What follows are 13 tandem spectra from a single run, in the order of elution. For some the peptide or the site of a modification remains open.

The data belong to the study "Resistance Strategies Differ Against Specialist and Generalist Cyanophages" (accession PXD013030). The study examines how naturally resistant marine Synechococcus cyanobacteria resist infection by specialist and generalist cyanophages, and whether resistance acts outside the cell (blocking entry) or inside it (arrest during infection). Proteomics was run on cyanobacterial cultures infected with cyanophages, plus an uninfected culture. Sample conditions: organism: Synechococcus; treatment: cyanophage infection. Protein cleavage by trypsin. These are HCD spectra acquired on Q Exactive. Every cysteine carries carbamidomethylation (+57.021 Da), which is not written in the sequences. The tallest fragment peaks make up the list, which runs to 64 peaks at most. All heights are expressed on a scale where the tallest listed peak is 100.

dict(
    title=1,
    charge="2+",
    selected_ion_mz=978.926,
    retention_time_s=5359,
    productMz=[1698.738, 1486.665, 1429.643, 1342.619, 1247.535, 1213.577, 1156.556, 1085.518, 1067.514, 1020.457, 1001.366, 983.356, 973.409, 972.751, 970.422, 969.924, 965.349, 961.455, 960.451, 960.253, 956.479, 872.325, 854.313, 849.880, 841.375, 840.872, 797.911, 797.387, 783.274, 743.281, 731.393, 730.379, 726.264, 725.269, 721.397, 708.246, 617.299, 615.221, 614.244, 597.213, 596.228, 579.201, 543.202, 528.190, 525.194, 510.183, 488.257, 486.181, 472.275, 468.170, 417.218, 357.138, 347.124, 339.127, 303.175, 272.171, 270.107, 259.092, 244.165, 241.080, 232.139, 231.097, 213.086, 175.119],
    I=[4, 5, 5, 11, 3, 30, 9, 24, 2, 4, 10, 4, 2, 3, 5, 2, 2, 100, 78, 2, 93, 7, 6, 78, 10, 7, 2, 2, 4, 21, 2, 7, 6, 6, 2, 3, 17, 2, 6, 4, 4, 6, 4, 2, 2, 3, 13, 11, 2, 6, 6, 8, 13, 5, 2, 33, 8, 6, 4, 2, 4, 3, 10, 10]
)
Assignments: 175.119 -> y1, 232.139 -> y2, 303.175 -> y3, 417.218 -> y4, 488.257 -> y5, 617.299 -> y6, 730.379 -> y7, 956.479 -> y9, 1085.518 -> y10, 1156.556 -> y11, 1213.577 -> y12, 1342.619 -> y13, 1429.643 -> y14, 1486.665 -> y15, 1698.738 -> y17, 849.880 -> y17^2, 259.092 -> b2, 528.190 -> b5, 615.221 -> b6, 872.325 -> b9, 1001.366 -> b10, 1067.514 -> y10-18, 840.872 -> y17-18^2, 841.375 -> y17-17^2, 241.080 -> b2-18, 510.183 -> b5-18, 597.213 -> b6-18, 726.264 -> b7-18, 783.274 -> b8-18, 854.313 -> b9-18, 983.356 -> b10-18, 231.097 -> a2, 969.924 -> parent-18^2, 970.422 -> parent-17^2, 213.086 -> internal-PD, 270.107 -> internal-PDG, 357.138 -> internal-PDGS, 486.181 -> internal-PDGSE, 543.202 -> internal-PDGSEG
Best hit: EEPDGSEGAEPEIEANAGR - 0.99
Modified residues: none

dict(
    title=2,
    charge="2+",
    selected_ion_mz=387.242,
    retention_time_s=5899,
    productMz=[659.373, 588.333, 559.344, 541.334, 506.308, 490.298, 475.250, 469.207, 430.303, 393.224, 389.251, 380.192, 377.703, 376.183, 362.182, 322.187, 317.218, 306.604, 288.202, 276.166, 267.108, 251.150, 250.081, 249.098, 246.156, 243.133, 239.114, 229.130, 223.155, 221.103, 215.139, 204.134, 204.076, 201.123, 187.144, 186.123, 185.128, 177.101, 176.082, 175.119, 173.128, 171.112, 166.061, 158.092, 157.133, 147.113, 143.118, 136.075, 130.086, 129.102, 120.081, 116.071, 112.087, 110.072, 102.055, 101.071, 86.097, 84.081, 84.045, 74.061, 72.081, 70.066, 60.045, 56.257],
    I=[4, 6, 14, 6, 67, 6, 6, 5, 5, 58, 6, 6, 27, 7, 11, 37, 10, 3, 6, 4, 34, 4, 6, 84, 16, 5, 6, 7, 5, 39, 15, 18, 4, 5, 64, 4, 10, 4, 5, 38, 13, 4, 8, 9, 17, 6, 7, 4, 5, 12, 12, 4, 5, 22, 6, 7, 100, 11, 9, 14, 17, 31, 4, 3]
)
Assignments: 147.113 -> y1, 317.218 -> y3, 559.344 -> y5, 215.139 -> b2, 129.102 -> y1-18, 130.086 -> y1-17, 541.334 -> y5-18, 74.061 -> a1, 187.144 -> a2, 84.045 -> Imm-E-18, 84.081 -> Imm-K-17, 86.097 -> Imm-L/I, 102.055 -> Imm-E
Best hit: TILEGLK - 0.70; or another sequence or form - 0.30

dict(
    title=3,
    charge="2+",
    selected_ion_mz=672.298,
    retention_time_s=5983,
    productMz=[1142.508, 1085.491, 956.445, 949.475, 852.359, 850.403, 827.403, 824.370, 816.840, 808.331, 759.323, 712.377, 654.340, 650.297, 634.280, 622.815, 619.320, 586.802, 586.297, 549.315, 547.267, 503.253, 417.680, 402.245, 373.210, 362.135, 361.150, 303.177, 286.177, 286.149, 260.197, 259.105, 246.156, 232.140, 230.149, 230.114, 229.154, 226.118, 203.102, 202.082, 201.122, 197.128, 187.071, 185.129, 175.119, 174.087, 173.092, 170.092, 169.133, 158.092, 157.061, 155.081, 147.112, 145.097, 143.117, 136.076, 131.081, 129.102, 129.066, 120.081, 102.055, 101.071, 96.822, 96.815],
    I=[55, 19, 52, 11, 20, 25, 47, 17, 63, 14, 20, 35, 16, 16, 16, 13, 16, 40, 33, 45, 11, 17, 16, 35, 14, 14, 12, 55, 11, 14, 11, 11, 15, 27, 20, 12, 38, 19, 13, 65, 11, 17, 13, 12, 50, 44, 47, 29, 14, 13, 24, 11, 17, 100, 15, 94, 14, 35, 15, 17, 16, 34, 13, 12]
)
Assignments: 175.119 -> y1, 232.140 -> y2, 303.177 -> y3, 402.245 -> y4, 549.315 -> y5, 712.377 -> y6, 827.403 -> y7, 956.445 -> y8, 1085.491 -> y9, 1142.508 -> y10, 202.082 -> b2, 259.105 -> b3, 158.092 -> y1-17, 286.149 -> y3-17, 174.087 -> a2, 101.071 -> internal-AG-28, 129.066 -> internal-AG, 187.071 -> internal-GE, 102.055 -> Imm-E, 120.081 -> Imm-F, 136.076 -> Imm-Y
Best hit: NSGEEDYFVAGR - 0.99
Modified residues: none

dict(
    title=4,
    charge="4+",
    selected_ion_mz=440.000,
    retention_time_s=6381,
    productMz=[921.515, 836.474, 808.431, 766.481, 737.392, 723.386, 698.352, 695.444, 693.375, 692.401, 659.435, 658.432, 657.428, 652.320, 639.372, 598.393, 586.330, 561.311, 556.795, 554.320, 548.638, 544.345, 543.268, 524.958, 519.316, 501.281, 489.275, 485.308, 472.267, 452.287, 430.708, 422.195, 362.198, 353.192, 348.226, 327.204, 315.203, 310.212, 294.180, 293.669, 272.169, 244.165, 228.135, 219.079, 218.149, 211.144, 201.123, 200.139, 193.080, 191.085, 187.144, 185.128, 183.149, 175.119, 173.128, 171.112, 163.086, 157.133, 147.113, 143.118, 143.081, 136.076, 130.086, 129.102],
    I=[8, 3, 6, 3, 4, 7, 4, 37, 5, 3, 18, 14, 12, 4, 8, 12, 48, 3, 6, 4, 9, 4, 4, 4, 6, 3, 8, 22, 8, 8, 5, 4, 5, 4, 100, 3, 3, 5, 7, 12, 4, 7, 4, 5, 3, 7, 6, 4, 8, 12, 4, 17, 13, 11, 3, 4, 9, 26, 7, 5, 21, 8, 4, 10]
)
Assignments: 175.119 -> y1, 489.275 -> y5, 586.330 -> y6, 293.669 -> y6^2, 723.386 -> y7, 362.198 -> y7^2, 836.474 -> y8, 554.320 -> y11^2, 639.372 -> y13^2, 472.267 -> y14^3, 501.281 -> y15^3, 524.958 -> y16^3, 548.638 -> y17^3, 185.128 -> b2, 921.515 -> b10, 353.192 -> y7-18^2, 157.133 -> a2
Best hit: LAASHGITAVIHPGGSLR - 0.99
Modified residues: none

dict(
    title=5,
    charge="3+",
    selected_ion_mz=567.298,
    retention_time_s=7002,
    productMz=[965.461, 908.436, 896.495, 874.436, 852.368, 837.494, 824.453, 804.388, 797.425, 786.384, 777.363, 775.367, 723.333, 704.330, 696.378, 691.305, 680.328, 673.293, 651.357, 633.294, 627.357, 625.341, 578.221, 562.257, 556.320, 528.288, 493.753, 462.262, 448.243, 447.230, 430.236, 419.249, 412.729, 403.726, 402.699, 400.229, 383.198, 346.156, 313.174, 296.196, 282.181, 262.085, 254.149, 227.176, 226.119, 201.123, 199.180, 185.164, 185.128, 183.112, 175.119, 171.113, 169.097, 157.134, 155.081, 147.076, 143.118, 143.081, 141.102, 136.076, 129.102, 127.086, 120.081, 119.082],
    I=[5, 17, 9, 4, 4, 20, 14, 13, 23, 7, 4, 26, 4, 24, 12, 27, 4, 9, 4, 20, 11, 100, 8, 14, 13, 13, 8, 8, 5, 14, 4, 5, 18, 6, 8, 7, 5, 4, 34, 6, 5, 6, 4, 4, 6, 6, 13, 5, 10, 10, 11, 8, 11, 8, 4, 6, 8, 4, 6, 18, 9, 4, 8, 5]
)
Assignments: 175.119 -> y1, 400.229 -> y3, 528.288 -> y5, 625.341 -> y6, 313.174 -> y6^2, 696.378 -> y7, 797.425 -> y8, 896.495 -> y9, 262.085 -> b2, 578.221 -> b5, 691.305 -> b6, 804.388 -> b7, 673.293 -> b6-18, 786.384 -> b7-18, 226.119 -> internal-APG
Best hit: TCSTQLLVTAPGAPQR - 0.99
Modified residues: only the fixed ones

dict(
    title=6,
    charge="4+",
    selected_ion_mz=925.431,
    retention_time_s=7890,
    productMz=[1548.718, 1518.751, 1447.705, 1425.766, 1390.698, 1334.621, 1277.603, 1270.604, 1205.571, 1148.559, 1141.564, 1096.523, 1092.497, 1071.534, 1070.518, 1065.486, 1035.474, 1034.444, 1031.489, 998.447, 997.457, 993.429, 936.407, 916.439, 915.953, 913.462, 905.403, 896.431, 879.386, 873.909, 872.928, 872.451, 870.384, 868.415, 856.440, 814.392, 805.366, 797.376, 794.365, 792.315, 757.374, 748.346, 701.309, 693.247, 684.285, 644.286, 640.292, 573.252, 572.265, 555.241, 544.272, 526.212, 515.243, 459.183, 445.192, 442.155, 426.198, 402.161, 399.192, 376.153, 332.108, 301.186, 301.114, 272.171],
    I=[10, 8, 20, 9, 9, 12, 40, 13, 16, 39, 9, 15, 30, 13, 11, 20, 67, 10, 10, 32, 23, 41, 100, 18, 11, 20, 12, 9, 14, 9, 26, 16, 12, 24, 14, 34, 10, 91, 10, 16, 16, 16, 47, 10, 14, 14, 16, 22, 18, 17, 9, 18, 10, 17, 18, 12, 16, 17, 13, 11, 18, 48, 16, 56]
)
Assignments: 272.171 -> y2, 797.376 -> y7, 399.192 -> y7^2, 868.415 -> y8, 997.457 -> y9, 1096.523 -> y10, 1031.489 -> y20^2, 332.108 -> b3, 445.192 -> b4, 573.252 -> b5, 870.384 -> b8, 998.447 -> b9, 426.198 -> y8-17^2, 555.241 -> b5-18, 526.212 -> internal-PPESD, 640.292 -> internal-PPTTDQ
Best hit: SDELQPAEQPPTTDQPPVADEANTAVEAPPESDPR - 0.90
Modified residues: none

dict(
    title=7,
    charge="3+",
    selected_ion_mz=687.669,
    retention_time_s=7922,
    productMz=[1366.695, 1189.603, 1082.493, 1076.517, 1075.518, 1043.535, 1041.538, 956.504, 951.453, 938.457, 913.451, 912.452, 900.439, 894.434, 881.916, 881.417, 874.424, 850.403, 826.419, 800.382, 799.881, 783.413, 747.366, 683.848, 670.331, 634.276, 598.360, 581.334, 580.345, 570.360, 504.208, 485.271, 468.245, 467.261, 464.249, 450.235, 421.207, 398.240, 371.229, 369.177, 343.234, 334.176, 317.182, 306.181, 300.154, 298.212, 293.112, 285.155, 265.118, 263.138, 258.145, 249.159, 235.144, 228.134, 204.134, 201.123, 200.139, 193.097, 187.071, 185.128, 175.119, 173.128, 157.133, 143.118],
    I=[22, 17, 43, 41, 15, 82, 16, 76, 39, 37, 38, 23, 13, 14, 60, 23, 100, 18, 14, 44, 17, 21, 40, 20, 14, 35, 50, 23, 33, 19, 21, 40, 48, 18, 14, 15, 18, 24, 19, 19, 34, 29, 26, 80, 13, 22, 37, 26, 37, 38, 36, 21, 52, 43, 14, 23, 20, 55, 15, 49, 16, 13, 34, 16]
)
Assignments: 204.134 -> y2, 1041.538 -> y10, 1366.695 -> y13, 683.848 -> y13^2, 850.403 -> y16^2, 263.138 -> b2, 235.144 -> a2
Best hit: VYVADM[Oxidation]PDLSDGQLSHIGK - 0.90
Modified residues: oxidation on M6

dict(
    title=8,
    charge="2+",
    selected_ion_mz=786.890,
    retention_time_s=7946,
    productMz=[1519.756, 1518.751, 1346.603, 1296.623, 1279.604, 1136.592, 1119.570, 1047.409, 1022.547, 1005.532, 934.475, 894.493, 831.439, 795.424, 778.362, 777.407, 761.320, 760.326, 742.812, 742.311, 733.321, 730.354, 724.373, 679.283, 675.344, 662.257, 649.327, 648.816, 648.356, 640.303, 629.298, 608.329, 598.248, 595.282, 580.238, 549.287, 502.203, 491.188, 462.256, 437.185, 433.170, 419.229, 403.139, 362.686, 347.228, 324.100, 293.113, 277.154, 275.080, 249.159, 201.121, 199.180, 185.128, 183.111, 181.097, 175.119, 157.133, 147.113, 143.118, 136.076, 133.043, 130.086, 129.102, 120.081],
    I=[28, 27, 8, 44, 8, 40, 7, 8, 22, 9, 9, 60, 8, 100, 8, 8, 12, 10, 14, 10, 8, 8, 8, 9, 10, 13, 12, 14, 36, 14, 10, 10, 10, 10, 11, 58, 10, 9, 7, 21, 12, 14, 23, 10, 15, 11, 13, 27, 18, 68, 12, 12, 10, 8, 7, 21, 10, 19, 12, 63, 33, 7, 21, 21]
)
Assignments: 147.113 -> y1, 347.228 -> y3, 462.256 -> y4, 549.287 -> y5, 648.356 -> y6, 795.424 -> y7, 894.493 -> y8, 1022.547 -> y9, 1136.592 -> y10, 1296.623 -> y11, 648.816 -> y11^2, 730.354 -> y12^2, 277.154 -> b2, 437.185 -> b3, 679.283 -> b5, 129.102 -> y1-18, 130.086 -> y1-17, 777.407 -> y7-18, 1005.532 -> y9-17, 1119.570 -> y10-17, 1279.604 -> y11-17, 640.303 -> y11-17^2, 662.257 -> b5-17, 249.159 -> a2, 183.111 -> internal-SI-18, 201.121 -> internal-SI, 275.080 -> internal-CN, 324.100 -> internal-YC, 403.139 -> internal-CNQ, 120.081 -> Imm-F, 133.043 -> Imm-C(cam), 136.076 -> Imm-Y
Best hit: LYCNQVFVSDSIK - 0.99
Modified residues: only the fixed ones

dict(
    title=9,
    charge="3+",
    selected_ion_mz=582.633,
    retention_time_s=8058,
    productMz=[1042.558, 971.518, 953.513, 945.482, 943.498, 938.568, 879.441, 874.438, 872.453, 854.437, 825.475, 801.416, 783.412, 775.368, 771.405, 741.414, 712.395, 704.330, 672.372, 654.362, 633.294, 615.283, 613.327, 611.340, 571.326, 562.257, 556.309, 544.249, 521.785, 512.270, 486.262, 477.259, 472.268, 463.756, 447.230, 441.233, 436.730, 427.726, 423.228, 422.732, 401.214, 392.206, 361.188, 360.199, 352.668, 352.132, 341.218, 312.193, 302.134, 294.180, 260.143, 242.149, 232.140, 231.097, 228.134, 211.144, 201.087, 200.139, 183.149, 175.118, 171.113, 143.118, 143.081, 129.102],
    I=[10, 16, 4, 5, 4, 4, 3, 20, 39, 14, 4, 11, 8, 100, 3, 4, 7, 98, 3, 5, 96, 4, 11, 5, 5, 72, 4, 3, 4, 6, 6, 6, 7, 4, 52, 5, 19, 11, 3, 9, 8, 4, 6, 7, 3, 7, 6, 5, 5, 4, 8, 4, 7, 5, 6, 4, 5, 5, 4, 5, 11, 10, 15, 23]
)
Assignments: 175.118 -> y1, 232.140 -> y2, 360.199 -> y3, 447.230 -> y4, 562.257 -> y5, 633.294 -> y6, 704.330 -> y7, 352.668 -> y7^2, 775.368 -> y8, 874.438 -> y9, 260.143 -> b2, 361.188 -> b3, 571.326 -> b5, 672.372 -> b6, 801.416 -> b7, 401.214 -> b7^2, 872.453 -> b8, 436.730 -> b8^2, 971.518 -> b9, 486.262 -> b9^2, 1042.558 -> b10, 521.785 -> b10^2, 544.249 -> y5-18, 615.283 -> y6-18, 654.362 -> b6-18, 783.412 -> b7-18, 392.206 -> b7-18^2, 854.437 -> b8-18, 427.726 -> b8-18^2, 953.513 -> b9-18, 477.259 -> b9-18^2, 143.081 -> internal-AA, 143.118 -> internal-AV-28, 171.113 -> internal-AV, 183.149 -> internal-PL-28, 201.087 -> internal-EA, 211.144 -> internal-PL, 231.097 -> internal-TE, 242.149 -> internal-AVA, 294.180 -> internal-TPL-18, 302.134 -> internal-TEA, 312.193 -> internal-TPL, 441.233 -> internal-PLTE, 512.270 -> internal-PLTEA, 611.340 -> internal-PLTEAV
Best hit: MKTPLTEAVAAADSQGR - 0.99
Modified residues: none

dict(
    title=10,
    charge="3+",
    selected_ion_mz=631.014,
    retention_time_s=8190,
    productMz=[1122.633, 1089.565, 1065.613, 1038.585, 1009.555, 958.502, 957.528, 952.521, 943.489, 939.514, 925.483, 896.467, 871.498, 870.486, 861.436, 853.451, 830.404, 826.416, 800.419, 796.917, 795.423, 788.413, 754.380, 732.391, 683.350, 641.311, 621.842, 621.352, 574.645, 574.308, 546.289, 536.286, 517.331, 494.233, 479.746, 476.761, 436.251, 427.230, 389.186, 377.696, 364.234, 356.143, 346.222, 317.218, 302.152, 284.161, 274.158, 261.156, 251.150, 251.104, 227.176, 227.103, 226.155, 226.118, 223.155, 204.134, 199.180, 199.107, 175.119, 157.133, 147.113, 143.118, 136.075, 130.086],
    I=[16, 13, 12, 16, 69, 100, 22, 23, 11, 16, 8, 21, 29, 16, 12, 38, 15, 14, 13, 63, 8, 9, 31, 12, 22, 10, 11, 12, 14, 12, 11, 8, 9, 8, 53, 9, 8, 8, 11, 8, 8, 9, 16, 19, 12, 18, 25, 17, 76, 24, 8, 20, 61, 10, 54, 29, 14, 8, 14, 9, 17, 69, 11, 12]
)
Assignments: 147.113 -> y1, 261.156 -> y2, 546.289 -> y5, 683.350 -> y6, 754.380 -> y7, 377.696 -> y7^2, 853.451 -> y8, 427.230 -> y8^2, 952.521 -> y9, 476.761 -> y9^2, 1065.613 -> y10, 796.917 -> y15^2, 574.308 -> y16^3, 939.514 -> b9, 1038.585 -> b10, 130.086 -> y1-17, 143.118 -> a2, 356.143 -> internal-PEE, 641.311 -> internal-PEETAL, 574.645 -> y16^3 isotope
Best hit: GLKPEETALVVAHDAVNK - 0.99
Modified residues: none

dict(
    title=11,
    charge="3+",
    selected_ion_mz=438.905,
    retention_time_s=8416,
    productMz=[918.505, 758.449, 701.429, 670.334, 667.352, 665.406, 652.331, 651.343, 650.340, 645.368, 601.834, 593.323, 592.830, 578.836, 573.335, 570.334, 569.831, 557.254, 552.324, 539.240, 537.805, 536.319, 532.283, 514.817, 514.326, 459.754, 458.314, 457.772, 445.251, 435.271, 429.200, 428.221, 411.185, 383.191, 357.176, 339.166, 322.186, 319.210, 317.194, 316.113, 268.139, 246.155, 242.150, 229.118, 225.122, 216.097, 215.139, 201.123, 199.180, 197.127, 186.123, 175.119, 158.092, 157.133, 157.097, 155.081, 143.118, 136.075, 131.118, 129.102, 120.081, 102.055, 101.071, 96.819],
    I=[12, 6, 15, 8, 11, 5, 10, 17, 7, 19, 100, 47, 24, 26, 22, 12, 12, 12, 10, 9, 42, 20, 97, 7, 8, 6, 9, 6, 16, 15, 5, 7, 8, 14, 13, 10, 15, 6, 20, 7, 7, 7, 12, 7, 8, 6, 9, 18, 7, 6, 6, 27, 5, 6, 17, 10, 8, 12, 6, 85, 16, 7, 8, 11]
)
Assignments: 175.119 -> y1, 246.155 -> y2, 317.194 -> y3, 445.251 -> y4, 532.283 -> y5, 645.368 -> y6, 758.449 -> y7, 593.323 -> y11^2, 316.113 -> b3, 429.200 -> b4, 557.254 -> b5, 670.334 -> b6, 158.092 -> y1-17, 428.221 -> y4-17, 411.185 -> b4-18, 539.240 -> b5-18, 652.331 -> b6-18, 102.055 -> a1, 357.176 -> internal-DLQ, 101.071 -> Imm-Q
Best hit: EADLQLLSQAAR - 0.99
Modified residues: none
Probable co-eluting peptide: IQRPGLDTLFR (3+), giving 242.150 -> b2, 322.186 -> y2, 435.271 -> y3, 536.319 -> y4, 552.324 -> b5, 651.343 -> y5, 665.406 -> b6, 918.505 -> y8

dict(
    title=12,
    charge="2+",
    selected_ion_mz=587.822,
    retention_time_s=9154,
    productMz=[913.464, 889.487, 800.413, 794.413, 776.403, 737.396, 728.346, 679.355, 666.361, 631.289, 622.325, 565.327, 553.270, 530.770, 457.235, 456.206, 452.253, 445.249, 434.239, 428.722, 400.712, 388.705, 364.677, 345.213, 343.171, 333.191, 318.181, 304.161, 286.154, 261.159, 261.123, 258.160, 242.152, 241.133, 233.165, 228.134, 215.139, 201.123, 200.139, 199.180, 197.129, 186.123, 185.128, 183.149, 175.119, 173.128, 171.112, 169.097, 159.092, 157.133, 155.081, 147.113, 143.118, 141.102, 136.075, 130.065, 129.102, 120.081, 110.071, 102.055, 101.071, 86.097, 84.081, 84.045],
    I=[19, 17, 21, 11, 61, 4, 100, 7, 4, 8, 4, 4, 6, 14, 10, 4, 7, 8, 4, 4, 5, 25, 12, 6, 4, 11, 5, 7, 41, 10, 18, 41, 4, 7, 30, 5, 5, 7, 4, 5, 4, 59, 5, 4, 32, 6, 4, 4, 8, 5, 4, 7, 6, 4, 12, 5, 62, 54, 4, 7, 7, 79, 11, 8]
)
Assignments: 175.119 -> y1, 622.325 -> y6, 679.355 -> y7, 776.403 -> y8, 388.705 -> y8^2, 889.487 -> y9, 445.249 -> y9^2, 286.154 -> b2, 258.160 -> a2, 86.097 -> Imm-L/I, 136.075 -> Imm-Y, 159.092 -> Imm-W
Best hit: WVLPGYAAAAR - 0.99
Modified residues: none

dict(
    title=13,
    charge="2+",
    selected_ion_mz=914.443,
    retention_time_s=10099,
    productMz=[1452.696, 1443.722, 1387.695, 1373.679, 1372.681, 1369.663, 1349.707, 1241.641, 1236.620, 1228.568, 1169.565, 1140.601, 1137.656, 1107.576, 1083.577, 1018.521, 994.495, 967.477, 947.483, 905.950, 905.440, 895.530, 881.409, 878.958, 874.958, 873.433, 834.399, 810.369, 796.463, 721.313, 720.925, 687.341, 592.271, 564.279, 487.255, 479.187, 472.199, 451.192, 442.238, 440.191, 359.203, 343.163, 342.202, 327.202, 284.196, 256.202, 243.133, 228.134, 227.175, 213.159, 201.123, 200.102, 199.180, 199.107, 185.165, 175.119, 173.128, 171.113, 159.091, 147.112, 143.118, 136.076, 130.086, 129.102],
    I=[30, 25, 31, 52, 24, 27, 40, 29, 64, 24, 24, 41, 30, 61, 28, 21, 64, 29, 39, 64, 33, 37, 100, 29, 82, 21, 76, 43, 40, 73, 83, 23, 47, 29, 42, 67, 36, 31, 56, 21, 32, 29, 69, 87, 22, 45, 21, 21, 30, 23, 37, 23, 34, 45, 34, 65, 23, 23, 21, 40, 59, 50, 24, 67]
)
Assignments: 175.119 -> y1, 810.369 -> y7, 881.409 -> y8, 994.495 -> y9, 1107.576 -> y10, 1236.620 -> y11, 1349.707 -> y12, 479.187 -> b4, 592.271 -> b5, 721.313 -> b6, 834.399 -> b7, 947.483 -> b8, 1018.521 -> b9, 451.192 -> a4, 564.279 -> a5, 905.440 -> parent-18^2, 905.950 -> parent-18^2 isotope
Best hit: [Gln->pyro-Glu]-QETHLELIASENFASR - 0.90
Modified residues: cyclisation to pyroglutamate on the N-terminus